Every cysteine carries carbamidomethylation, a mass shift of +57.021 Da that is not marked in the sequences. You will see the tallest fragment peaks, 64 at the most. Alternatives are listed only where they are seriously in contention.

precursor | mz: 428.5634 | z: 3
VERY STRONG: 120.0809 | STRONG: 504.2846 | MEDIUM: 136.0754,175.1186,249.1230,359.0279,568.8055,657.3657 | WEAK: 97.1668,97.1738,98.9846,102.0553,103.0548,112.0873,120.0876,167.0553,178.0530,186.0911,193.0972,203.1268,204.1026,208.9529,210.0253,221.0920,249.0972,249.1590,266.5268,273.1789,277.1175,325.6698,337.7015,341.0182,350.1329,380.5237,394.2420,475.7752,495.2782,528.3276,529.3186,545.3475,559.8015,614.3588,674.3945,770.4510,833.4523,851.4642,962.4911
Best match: FEGYIETLRR
How sure: 0.99
Mods: none; Molecular formula: C58H90N16O17; Theoretical neutral mass: 1282.6670 Da; Bond coverage: 7 of 9; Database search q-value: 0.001; Neutral mass: 1282.668 Da; Cleavage: one end was not made by the enzyme; Residues the ladder does not order: T7-R9
Marked peaks:
imm E: 102.0553
imm R-17: 112.0873
imm F: 120.0809
imm Y: 136.0754
y1: 175.1186
internal GY-28: 193.0972
internal GY: 221.0920
a2: 249.1230
y4^2: 273.1789
b2: 277.1175
y5^2: 337.7015
internal EGY: 350.1329
y6^2: 394.2420
y7^2: 475.7752
y8-18^2: 495.2782
y8^2: 504.2846
y4-17: 528.3276
y4: 545.3475
y9-18^2: 559.8015
y9^2: 568.8055
y5-17: 657.3657
y5: 674.3945
y6-17: 770.4510

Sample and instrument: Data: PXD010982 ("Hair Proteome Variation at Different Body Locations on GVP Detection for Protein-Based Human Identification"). Taxonomy: Homo sapiens. Single hairs solubilised by ultrasonication in DTT/ammonium bicarbonate/sodium dodecanoate, alkylated, detergent removed by ethyl acetate extraction, spin-filter concentrated, trypsin digested; nano-LC C18 107-min gradient, Q Exactive Plus, positive mode, data-dependent top-10 HCD. Conditions of this sample: material: hair. Protease for the digest: trypsin. Fragmentation by HCD.